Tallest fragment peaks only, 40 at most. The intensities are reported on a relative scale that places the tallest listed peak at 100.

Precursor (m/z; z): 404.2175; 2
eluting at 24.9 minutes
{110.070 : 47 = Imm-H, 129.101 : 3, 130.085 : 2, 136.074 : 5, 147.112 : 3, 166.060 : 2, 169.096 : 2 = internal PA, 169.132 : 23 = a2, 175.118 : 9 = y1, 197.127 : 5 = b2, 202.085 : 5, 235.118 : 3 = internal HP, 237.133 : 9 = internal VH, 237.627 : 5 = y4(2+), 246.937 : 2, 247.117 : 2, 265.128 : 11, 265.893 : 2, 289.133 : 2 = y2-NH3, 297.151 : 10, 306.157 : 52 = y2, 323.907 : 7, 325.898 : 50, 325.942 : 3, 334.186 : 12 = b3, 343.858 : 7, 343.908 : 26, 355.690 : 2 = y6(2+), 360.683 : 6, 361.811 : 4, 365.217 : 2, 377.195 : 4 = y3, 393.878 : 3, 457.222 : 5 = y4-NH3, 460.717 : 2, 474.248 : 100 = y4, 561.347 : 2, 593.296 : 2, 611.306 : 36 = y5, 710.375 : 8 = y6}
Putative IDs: {"PVHPAMR": 0.99}
PTMs: none | Formula: C35H58N12O8S | Precursor mass error: -2.1 ppm | Explained intensity: 67% | Specificity: one end was not made by the enzyme | Order not fixed by the main ion series: none

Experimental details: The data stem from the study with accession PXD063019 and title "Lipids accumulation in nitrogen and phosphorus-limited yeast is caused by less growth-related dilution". Organisms in this study: Yarrowia lipolytica and Rhodotorula toruloides. Sample conditions: strain: IFO0880; material: cells; method: label-free data-dependent acquisition, Orbitrap Fusion Lumos. The proteins underwent trypsin digestion. Note that fragmentation was by HCD.